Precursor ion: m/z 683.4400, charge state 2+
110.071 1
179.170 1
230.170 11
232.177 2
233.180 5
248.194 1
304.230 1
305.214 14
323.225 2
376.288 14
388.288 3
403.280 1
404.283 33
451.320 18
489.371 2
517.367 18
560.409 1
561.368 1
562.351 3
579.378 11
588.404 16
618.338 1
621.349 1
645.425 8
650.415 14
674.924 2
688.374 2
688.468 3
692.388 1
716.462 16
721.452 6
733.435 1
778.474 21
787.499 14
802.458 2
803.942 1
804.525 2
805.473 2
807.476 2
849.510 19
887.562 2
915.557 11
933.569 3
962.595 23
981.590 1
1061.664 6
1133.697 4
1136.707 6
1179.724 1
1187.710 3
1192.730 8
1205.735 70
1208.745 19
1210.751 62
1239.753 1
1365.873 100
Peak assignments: 451.32: y1, 579.38: y2, 650.42: y3, 721.45: y4, 778.47: y5, 849.51: y6, 962.60: y7, 404.28: b1, 517.37: b2, 588.40: b3, 645.43: b4, 716.46: b5, 787.50: b6, 915.56: b7, 561.37: y2-H2O, 562.35: y2-NH3, 376.29: a1, 489.37: a2, 560.41: a3, 688.47: a5, 887.56: a7, 674.92: prec-NH3++, 1365.87: prec, 305.21: tag ion
Call: (+304.21)-VLAGAAQK(+304.21), 0.99
Chemical formula: C49[13C]14H110N12[15N]4O16; Theoretical neutral mass: 1364.8637 Da; Mass error: +1.3 ppm; Explained intensity: 62%; Cleavages seen: 7 of 7; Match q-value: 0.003; Neutral mass: 1364.865 Da; Order taken from the database: none

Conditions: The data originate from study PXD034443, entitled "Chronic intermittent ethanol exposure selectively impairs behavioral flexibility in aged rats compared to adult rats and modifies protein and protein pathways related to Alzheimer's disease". Sample origin: Rattus norvegicus. Sample details: material: hippocampus; time: young adult (8 weeks old at start); tmt mix: ethanol gavage and water gavage rats; fraction: 16. Protease used: trypsin. Measurements were performed with Q Exactive HF as the instrument.